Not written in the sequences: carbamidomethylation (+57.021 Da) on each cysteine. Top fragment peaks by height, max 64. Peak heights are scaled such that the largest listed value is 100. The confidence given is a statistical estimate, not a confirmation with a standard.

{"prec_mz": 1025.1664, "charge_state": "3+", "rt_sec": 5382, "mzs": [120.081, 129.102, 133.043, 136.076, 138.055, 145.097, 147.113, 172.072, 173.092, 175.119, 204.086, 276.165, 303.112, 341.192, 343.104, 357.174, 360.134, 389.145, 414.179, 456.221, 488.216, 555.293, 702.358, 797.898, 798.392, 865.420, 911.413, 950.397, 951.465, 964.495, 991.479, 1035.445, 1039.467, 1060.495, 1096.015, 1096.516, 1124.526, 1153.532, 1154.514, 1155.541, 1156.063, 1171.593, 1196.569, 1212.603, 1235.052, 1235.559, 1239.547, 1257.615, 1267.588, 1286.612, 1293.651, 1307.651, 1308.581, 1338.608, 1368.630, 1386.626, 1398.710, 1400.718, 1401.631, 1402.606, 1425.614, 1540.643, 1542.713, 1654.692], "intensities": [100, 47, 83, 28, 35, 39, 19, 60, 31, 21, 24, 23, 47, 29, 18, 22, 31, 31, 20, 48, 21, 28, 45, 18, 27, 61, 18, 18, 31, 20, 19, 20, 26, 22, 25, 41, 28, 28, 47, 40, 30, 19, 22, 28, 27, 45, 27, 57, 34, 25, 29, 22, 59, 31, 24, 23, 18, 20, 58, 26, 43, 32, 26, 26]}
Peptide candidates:
  AAMDVYLTQVKDSANKALDQLDDTEYR | strong, 90%
Modifications: none | Chemical formula: C131H209N35O48S | Calculated monoisotopic mass: 3072.4710 Da | Explained intensity: 22% | Cleavages seen: 11 of 26 | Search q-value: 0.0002 | Organism: Dicentrarchus labrax | Observed mass: 3072.477 Da
Matched peaks: {"y1": 175.12, "y7": 911.41, "y8": 1039.47, "y9": 1154.51, "y10": 1267.59, "y11": 1338.61, "y17 2+": 991.48, "y22 2+": 1293.65, "b4": 389.15, "b5": 488.22, "b8": 865.42, "b25 2+": 1368.63, "y19-H2O 2+": 1096.02, "y19-NH3 2+": 1096.52, "imm Y": 136.08}

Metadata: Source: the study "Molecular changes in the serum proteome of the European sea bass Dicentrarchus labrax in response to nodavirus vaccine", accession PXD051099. Organism(s): Dicentrarchus labrax. Sample conditions: material: blood serum. The enzyme used for digestion was trypsin. Source instrument: Orbitrap Exploris 480.